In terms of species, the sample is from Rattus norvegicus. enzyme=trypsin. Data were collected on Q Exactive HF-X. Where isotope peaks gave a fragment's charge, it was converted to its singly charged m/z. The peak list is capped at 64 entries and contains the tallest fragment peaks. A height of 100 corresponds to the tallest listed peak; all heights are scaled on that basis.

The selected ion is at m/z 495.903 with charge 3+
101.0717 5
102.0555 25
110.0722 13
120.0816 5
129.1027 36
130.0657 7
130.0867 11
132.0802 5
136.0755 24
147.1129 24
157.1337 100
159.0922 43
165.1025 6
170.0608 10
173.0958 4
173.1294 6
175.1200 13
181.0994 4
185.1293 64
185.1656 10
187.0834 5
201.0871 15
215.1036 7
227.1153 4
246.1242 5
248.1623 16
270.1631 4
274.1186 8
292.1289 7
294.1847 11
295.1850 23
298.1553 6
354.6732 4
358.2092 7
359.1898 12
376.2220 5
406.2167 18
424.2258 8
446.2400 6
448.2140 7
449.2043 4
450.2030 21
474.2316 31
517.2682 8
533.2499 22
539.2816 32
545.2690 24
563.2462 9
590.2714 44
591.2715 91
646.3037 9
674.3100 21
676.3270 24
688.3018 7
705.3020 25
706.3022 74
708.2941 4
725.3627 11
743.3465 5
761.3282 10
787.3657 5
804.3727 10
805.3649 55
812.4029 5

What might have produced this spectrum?
SRTEAESWYQTK [0.99]

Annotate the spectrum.
imm Q 101.0717
imm E 102.0555
y1-H2O 129.1027
y1-NH3 130.0867
imm Y 136.0755
y1 147.1129
imm W 159.0922
b3++ 173.0958
b2-NH3 227.1153
y2 248.1623
y5-NH3++ 354.6732
y3-H2O 358.2092
y3-NH3 359.1898
y3 376.2220
a4 446.2400
b4 474.2316
y4 539.2816
b5 545.2690
b6 674.3100
y5 725.3627
b7-H2O 743.3465
y6 812.4029

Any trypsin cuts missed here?
Total missed: 1 (after R2).